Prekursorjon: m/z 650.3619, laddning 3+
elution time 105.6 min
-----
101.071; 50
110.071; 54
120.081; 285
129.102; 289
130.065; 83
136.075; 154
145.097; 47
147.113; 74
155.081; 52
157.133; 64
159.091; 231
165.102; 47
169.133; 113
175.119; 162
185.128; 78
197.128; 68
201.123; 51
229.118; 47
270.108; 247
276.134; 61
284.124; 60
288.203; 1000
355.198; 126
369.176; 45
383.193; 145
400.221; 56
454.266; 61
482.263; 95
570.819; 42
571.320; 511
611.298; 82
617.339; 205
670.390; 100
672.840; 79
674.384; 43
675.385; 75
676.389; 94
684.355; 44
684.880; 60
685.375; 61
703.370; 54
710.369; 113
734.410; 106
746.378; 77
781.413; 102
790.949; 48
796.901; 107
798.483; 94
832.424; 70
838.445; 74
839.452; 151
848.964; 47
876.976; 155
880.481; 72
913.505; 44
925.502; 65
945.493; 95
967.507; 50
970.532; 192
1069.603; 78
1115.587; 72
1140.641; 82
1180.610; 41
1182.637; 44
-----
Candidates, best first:
- VPGDIVEVAVGDKVPADIR (low)
- VPGDIVEVAVGDKVPADLR (low)
These differ only by I and L, which have the same mass.
Neutral mass: 1948.064 Da
Assignments, taking the likeliest candidate:
175.119,y1
288.203,y2
571.320,y5
670.390,y6
798.483,y7
913.505,y8
970.532,y9
1069.603,y10
1140.641,y11
570.819,y11++
684.880,y13++
734.410,y14++
790.949,y15++
876.976,y17++
925.502,y18++
617.339,y18+++
197.128,b2
369.176,b4
482.263,b5
710.369,b7
880.481,b9
839.452,y16-H2O++
169.133,a2
454.266,a5
155.081,int PG
201.123,int DI-CO
229.118,int DI
270.108,int PGD
284.124,int PAD
383.193,int PGDI
400.221,int VGDK

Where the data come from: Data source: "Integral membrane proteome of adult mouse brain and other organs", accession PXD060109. Sample origin: Mus musculus. Sample conditions: genotype: wild type; material: skeletal muscle; extract: integral membrane fraction (carbonate-extracted); time: adult. The peptides result from digestion with trypsin.